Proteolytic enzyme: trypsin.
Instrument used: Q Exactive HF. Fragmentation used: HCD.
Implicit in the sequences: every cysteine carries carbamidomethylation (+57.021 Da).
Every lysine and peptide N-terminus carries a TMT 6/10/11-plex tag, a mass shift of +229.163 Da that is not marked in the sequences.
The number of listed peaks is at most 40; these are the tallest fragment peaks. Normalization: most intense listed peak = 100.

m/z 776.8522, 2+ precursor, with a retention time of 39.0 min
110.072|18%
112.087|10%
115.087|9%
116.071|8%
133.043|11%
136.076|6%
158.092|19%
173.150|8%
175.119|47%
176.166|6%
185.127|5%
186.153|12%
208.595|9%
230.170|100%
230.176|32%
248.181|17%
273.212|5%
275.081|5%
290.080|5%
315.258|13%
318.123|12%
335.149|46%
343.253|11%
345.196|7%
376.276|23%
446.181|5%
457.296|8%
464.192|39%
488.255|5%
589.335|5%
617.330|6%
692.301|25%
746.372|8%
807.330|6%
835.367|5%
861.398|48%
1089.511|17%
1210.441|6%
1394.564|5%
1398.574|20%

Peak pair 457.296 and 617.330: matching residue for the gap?
Peak-to-peak difference 160.034; matches cysteine (C) with carbamidomethylation, residue mass 160.031.

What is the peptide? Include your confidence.
LNCEDIDECR
Certainty: 0.99

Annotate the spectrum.
112.087 [immonium R-NH3] | 133.043 [immonium C(cam)] | 158.092 [y1-NH3] | 175.119 [y1] | 230.170 [whole tag] | 275.081 [int. NC] | 290.080 [int. CE] | 315.258 [a1] | 318.123 [y2-NH3] | 335.149 [y2] | 343.253 [b1] | 446.181 [y3-H2O] | 457.296 [b2] | 464.192 [y3] | 589.335 [a3] | 617.330 [b3] | 692.301 [y5] | 746.372 [b4] | 807.330 [y6] | 861.398 [b5] | 1089.511 [b7] | 1210.441 [y9]